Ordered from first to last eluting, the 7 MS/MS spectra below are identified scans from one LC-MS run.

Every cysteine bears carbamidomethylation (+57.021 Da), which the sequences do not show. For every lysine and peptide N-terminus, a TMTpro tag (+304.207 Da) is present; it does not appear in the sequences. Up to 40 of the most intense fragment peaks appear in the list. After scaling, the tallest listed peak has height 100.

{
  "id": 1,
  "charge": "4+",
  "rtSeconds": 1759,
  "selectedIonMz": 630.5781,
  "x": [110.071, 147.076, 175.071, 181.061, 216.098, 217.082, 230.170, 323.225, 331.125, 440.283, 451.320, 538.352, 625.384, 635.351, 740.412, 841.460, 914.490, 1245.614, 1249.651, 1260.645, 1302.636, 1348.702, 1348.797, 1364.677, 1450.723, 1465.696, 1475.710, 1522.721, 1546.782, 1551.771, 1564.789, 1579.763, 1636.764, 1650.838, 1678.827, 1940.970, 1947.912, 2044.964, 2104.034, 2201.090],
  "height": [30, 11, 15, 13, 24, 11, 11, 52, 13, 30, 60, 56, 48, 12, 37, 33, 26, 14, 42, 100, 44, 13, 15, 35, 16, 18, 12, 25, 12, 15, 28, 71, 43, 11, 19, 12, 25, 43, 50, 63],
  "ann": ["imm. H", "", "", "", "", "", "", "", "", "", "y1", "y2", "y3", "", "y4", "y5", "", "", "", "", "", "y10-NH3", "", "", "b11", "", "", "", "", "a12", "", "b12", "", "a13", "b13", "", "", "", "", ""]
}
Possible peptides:
- SQDPTHPSAPQEVTDSSK (fairly high)
PTMs: only the fixed ones
Calculated mass: 2518.2797 Da
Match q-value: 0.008
Source protein: Protein phosphatase 6, regulatory subunit 1 (Ppp6r1, A0ABK0LTU6)

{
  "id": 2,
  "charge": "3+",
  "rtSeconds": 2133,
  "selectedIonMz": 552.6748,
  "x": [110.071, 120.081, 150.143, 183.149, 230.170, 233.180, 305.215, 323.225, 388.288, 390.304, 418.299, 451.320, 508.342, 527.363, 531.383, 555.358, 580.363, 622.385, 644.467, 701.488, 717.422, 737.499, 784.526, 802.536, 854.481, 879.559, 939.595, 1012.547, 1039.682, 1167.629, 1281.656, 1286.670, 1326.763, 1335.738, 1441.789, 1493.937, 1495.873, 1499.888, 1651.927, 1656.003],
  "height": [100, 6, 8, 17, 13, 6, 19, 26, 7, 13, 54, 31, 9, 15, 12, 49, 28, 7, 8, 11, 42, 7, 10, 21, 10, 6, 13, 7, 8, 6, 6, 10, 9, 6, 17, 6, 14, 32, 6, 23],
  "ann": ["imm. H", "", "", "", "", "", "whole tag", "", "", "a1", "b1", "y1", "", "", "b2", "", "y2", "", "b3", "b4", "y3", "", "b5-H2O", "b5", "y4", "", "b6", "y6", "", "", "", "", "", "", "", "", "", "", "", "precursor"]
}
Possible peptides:
- IILGTHHEK (high)
PTMs: only the fixed ones
Calculated mass: 1655.0016 Da
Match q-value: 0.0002

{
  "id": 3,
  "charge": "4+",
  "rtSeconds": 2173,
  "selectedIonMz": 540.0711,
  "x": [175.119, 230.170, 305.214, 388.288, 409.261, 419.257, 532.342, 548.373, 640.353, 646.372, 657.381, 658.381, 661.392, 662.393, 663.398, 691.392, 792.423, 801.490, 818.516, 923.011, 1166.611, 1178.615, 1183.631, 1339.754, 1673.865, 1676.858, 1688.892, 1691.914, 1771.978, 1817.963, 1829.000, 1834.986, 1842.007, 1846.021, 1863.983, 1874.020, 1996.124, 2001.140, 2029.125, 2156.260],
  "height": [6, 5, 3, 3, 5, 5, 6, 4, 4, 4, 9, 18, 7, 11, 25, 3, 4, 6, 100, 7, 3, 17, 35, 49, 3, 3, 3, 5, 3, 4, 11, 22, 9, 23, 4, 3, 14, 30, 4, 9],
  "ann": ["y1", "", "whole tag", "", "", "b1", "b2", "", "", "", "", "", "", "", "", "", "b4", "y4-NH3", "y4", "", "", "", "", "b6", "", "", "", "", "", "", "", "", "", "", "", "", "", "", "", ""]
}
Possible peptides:
- NLMEKDPNKR (high)
PTMs: only the fixed ones
Calculated mass: 2156.2557 Da
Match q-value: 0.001
Source protein: calcium/calmodulin-dependent protein kinase (Camk1d, A6JLY7)

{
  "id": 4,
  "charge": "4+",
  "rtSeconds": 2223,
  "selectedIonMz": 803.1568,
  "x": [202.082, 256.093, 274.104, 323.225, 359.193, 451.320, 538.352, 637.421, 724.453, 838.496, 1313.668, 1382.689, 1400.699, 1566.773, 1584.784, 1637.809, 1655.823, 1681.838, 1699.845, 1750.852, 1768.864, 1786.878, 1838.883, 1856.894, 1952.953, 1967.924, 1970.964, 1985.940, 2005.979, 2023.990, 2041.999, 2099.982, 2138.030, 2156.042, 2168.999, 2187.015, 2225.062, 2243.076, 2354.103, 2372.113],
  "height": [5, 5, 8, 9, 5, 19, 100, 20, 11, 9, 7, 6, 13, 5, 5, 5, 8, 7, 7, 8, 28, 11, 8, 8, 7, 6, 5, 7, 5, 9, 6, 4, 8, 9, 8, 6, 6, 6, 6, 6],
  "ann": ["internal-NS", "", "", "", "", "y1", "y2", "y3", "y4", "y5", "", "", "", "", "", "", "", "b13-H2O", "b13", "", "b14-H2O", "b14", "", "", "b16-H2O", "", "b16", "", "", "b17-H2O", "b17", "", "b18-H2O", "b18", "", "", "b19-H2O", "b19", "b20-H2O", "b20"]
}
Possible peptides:
- ESGLPEEHSSLTQSPSANSENSVSK (fairly high)
PTMs: only the fixed ones
Calculated mass: 3208.5981 Da
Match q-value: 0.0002
Source protein: LIM and calponin homology domains 1 (Limch1, A0A8I5XVC5)

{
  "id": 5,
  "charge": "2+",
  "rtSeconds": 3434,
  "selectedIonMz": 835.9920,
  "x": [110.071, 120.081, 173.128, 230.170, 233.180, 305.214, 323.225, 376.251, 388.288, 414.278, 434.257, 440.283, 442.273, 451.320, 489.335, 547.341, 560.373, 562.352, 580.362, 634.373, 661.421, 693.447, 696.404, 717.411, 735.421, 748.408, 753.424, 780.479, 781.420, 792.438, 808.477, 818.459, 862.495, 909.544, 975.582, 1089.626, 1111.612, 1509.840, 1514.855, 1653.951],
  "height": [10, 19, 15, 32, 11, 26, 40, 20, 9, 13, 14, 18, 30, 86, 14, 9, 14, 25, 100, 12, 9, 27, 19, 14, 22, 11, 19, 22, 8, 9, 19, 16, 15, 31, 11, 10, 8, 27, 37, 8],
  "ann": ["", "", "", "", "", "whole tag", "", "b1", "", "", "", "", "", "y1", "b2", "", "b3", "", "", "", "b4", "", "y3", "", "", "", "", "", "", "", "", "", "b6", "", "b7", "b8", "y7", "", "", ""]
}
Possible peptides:
- ALATSNINMK (high)
PTMs: only the fixed ones
Calculated mass: 1669.9682 Da
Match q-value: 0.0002

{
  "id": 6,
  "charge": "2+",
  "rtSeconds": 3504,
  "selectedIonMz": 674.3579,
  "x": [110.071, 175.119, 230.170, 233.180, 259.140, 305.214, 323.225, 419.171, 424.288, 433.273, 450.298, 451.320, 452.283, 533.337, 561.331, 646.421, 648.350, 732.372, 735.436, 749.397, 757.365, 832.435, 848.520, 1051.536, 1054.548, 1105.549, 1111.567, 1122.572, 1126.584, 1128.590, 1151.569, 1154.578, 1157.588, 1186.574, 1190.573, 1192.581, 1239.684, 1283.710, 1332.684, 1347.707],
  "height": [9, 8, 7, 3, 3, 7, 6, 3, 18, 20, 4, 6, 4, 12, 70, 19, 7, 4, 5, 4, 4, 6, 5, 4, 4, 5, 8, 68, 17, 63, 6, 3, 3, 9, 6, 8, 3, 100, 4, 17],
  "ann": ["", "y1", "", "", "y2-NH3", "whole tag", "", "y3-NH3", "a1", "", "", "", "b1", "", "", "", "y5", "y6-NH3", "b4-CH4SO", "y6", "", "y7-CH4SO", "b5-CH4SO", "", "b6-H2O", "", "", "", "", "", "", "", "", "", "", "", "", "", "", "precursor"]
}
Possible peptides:
- FM(+15.99)TVLCTR (fairly high)
PTMs: oxidation on M2
Calculated mass: 1346.7011 Da
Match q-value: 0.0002

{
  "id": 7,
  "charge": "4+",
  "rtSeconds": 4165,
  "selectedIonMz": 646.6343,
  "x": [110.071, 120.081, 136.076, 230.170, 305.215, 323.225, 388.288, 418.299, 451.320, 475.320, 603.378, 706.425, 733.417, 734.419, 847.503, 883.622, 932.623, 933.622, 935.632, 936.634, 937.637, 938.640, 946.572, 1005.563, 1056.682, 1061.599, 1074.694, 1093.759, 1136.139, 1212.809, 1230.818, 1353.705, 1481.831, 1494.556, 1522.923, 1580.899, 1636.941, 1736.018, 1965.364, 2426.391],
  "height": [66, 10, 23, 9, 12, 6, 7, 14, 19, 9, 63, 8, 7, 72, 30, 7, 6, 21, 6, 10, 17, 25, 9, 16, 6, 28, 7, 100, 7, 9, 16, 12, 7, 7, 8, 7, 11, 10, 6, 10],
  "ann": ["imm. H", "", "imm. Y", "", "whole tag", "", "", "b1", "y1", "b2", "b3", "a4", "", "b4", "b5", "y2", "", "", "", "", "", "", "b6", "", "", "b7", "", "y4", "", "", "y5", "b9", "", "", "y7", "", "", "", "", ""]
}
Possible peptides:
- LGQMIVDYEHPLKK (high)
PTMs: only the fixed ones
Calculated mass: 2582.5076 Da
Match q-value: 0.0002
Source protein: Nck-associated protein 1 (Nckap1, P55161)

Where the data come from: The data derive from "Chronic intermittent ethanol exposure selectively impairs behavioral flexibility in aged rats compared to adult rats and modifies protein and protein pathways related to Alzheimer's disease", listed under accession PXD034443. Biological source: Rattus norvegicus. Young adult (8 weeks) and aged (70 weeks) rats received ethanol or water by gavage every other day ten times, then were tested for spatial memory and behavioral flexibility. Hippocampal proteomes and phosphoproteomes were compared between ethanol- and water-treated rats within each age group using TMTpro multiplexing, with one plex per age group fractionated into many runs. The sample: material: hippocampus; time: young adult (8 weeks old at start); tmt mix: ethanol gavage and water gavage rats; fraction: 14. The peptides result from digestion with trypsin. Instrument used: Q Exactive HF.